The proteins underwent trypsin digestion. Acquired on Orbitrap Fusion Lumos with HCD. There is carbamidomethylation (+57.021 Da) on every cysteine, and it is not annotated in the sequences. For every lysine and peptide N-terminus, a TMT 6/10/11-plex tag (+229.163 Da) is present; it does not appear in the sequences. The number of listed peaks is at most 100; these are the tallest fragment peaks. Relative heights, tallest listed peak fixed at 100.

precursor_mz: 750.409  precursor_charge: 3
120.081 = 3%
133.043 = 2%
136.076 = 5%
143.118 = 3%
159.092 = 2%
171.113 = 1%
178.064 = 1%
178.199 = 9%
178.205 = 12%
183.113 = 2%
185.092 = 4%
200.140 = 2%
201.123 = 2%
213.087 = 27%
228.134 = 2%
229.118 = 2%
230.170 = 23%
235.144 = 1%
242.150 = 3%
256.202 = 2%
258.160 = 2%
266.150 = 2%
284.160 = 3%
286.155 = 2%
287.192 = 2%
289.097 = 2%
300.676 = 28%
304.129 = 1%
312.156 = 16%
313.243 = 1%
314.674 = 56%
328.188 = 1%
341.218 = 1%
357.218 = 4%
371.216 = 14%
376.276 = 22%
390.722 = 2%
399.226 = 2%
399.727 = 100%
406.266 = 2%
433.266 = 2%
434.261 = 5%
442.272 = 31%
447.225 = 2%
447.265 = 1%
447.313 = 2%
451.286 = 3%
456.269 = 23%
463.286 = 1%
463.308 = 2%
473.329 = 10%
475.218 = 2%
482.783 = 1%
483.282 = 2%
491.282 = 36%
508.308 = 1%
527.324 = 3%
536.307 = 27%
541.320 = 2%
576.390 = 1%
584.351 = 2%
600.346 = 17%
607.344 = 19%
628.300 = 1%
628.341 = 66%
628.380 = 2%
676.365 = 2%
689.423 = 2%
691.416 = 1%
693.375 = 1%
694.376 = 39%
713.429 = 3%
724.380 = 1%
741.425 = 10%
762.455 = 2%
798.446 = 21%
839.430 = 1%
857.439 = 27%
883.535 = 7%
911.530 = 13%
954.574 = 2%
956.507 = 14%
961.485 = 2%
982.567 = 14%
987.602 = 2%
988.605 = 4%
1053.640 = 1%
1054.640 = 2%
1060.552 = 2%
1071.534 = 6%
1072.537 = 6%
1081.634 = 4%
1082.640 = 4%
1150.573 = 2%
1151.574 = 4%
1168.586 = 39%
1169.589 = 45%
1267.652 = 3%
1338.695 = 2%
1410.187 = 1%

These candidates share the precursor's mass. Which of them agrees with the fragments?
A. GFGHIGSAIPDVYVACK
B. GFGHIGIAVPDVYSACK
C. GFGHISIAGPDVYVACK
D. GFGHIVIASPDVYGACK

Candidate B, GFGHIGIAVPDVYSACK. Matched b and y ions by option: 13 for A, 24 for B, 10 for C and 10 for D.

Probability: 0.99
Ions assigned: 399.727 -> b6^2+ | 628.341 -> b4 | 314.674 -> b4^2+ | 1169.589 -> y8 M+1 | 694.376 -> y4 | 1168.586 -> y8 | 491.282 -> b3 | 213.087 -> internal-PD | 536.307 -> y2 | 857.439 -> y5 | 456.269 -> b7^2+ | 230.170 -> tag ion | 376.276 -> y1 | 798.446 -> b6 | 607.344 -> y3 | 600.346 -> a4 | 312.156 -> internal-VPD | 956.507 -> y6 | 982.567 -> b8 | 371.216 -> b5^2+ | 911.530 -> b7 | 741.425 -> b5 | 883.535 -> a7 | 1072.537 -> y7 M+1 | 1071.534 -> y7 | 136.076 -> Imm-Y | 434.261 -> b2 | 1082.640 -> b9 M+1 | 185.092 -> internal-PD-CO | 1081.634 -> b9 | 242.150 -> internal-GIA | 143.118 -> internal-IG-CO | 713.429 -> a5 | 1267.652 -> y9 | 120.081 -> Imm-F | 954.574 -> a8 | 406.266 -> a2 | 1338.695 -> y10 | 1150.573 -> y8-H2O | 541.320 -> b9^2+ | 676.365 -> y4-H2O | 287.192 -> b1 | 133.043 -> Imm-C(cam) | 390.722 -> b6-H2O^2+ | 475.218 -> internal-PDVY | 483.282 -> b8-H2O^2+ M+1 | 171.113 -> internal-IG | 463.286 -> a3 | 341.218 -> internal-GIAV | 447.265 -> b7-H2O^2+ | 482.783 -> b8-H2O^2+ | 1053.640 -> a9 | 839.430 -> y5-H2O